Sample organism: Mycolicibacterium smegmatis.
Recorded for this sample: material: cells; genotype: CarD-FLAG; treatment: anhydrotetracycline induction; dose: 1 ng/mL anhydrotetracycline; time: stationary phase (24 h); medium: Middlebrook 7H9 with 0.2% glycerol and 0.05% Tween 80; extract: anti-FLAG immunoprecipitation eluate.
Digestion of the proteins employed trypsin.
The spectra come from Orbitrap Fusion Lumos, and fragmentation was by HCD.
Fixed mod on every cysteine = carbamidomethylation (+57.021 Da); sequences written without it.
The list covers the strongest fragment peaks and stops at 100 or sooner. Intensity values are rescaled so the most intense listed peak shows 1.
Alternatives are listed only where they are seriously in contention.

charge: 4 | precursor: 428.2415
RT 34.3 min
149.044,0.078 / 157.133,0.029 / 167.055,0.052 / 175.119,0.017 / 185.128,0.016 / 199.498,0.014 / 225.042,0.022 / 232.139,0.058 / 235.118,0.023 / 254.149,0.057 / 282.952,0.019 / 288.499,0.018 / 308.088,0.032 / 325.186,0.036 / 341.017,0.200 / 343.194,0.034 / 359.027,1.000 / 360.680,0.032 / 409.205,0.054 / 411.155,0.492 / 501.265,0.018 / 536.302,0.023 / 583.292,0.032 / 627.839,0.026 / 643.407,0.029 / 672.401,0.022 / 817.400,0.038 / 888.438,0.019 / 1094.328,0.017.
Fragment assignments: 175.119 y1 | 232.139 y2 | 583.292 y5 | 360.680 y6++ | 817.400 y7 | 409.205 y7++ | 888.438 y8 | 501.265 y9++ | 627.839 y12++ | 343.194 b4 | 254.149 b3-H2O | 325.186 b4-H2O
Call: ASIAIPGVIAPHVHDGR 99%
Monoisotopic mass: 1708.9373 Da
Bond coverage: 9 of 16
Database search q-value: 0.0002
From protein: Patatin (MSMEI_5145, I7GF40)
Taxon: Mycolicibacterium smegmatis
Order not shown by the fragments: A1-A4, P6-V8, V13-D15